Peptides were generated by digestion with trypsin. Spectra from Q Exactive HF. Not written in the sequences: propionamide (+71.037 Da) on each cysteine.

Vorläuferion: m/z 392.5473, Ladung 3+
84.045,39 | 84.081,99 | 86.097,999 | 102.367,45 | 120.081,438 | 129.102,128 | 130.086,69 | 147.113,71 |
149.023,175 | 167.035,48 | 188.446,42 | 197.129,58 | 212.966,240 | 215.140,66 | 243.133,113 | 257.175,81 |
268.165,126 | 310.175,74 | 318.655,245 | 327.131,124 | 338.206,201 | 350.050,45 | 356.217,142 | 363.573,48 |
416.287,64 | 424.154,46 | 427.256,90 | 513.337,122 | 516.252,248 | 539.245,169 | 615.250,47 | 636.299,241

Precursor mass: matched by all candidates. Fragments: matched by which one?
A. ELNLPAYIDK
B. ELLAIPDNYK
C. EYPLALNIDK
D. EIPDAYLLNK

B - ELLAIPDNYK. Matched b and y ions stand at 2 for A, 8 for B, 1 for C and 2 for D.

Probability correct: 0.99
Interpreted peaks: 84.05 -> Imm-E-H2O, 84.08 -> Imm-K-NH3, 86.10 -> Imm-L/I, 129.10 -> y(1)-H2O, 130.09 -> y(1)-NH3, 147.11 -> y(1), 215.14 -> a(2), 243.13 -> b(2), 310.18 -> y(2), 318.66 -> y(5)++, 327.13 -> int. PDN, 338.21 -> b(3)-H2O, 356.22 -> b(3), 427.26 -> b(4), 539.25 -> y(4), 636.30 -> y(5)